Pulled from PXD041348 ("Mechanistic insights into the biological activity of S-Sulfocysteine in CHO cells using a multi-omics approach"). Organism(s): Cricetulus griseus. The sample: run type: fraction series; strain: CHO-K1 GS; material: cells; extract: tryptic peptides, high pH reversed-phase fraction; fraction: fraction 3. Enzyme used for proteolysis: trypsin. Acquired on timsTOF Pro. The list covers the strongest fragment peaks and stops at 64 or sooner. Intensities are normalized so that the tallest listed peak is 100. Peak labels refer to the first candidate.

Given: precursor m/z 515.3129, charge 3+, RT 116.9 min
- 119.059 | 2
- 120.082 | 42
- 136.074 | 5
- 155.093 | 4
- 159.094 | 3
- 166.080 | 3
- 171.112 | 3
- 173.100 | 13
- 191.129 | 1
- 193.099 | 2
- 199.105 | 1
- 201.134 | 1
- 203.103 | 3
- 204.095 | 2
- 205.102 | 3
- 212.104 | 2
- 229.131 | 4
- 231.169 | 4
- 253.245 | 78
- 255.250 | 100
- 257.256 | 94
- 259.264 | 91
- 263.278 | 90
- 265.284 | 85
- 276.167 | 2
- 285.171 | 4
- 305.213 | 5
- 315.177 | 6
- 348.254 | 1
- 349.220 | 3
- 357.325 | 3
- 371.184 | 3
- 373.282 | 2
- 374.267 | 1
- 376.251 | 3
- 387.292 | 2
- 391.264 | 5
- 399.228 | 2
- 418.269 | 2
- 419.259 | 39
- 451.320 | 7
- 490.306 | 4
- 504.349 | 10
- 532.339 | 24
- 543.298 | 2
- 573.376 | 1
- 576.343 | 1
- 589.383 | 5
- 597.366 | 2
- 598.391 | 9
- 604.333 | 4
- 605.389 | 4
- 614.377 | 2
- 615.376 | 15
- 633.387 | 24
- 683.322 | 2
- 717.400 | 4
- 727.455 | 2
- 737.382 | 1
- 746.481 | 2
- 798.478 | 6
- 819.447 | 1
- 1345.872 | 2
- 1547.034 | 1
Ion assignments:
| m/z | ion |
|---|---|
| 451.320 | y1 +K[TMTpro] |
| 598.391 | y2 +F |
| 798.478 | y4 +AE |
| 419.259 | b1 +[TMTpro]-N |
| 532.339 | b2 +L |
| 633.387 | b3 +T |
| 746.481 | b4 +I |
| 615.376 | b3-H2O |
| 391.264 | a1 |
| 504.349 | a2 |
| 605.389 | a3 |
| 120.082 | immonium F |
| 305.213 | cleaved tag |
Top candidate: [TMTpro]-NLTIAEFK[TMTpro]
Reliability: confident, 98%
PTMs: a TMTpro tag on the N-terminus and a TMTpro tag on K8; Precursor error: -6.3 ppm; Bond coverage: 6 of 7; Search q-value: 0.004; Source protein: Tubulin-folding cofactor B (Tbcb, A0A9J7GNU9); Protein positions: 31-38